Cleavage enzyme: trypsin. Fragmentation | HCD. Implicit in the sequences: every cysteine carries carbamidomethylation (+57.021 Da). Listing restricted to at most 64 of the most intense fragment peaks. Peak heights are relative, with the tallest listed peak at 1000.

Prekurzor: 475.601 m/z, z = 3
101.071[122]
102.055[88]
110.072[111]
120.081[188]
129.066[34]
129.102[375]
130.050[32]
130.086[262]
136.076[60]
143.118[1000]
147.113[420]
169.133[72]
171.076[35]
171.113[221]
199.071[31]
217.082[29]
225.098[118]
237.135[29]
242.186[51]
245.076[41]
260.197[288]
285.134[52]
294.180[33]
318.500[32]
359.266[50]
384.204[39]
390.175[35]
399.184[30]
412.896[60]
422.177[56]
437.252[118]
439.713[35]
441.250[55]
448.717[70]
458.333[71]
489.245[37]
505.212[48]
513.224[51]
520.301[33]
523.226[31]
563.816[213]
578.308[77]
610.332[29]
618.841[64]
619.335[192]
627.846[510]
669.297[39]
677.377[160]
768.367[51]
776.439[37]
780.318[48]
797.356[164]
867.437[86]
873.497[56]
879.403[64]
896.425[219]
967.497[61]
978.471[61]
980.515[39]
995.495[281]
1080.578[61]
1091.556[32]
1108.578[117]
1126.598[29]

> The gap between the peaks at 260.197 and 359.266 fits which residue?
Gap of 99.069 observed, consistent with residue mass 99.068 for valine (V).

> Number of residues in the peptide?
Peptide length = 12 residues.

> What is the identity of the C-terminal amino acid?
Lysine, K.

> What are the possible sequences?
AVQSFRYDVVLK, 99%

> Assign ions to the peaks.
143.118 a2, 627.846 y10++, 147.113 y1, 129.102 y1-H2O, 260.197 y2, 130.086 y1-NH3, 171.113 b2, 563.816 y9++, 619.335 y10-NH3++, 120.081 immonium F, 677.377 y11++, 101.071 immonium Q, 458.333 y4, 618.841 y10-H2O++, 136.076 immonium Y, 242.186 y2-H2O, 359.266 y3, 520.301 y8++

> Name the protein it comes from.
Mitochondrial transcription rescue factor 1 (MTRES1, Q9P0P8), residues 138 to 149.

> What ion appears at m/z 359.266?
At m/z 359.266: y3, corresponding to the last 3 residues (VLK), charge 1+.

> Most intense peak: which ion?
Ion a2 is the peak at m/z 143.118: the first 2 residues (AV), charge 1+, minus CO.

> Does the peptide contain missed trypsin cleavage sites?
1 missed, following R6.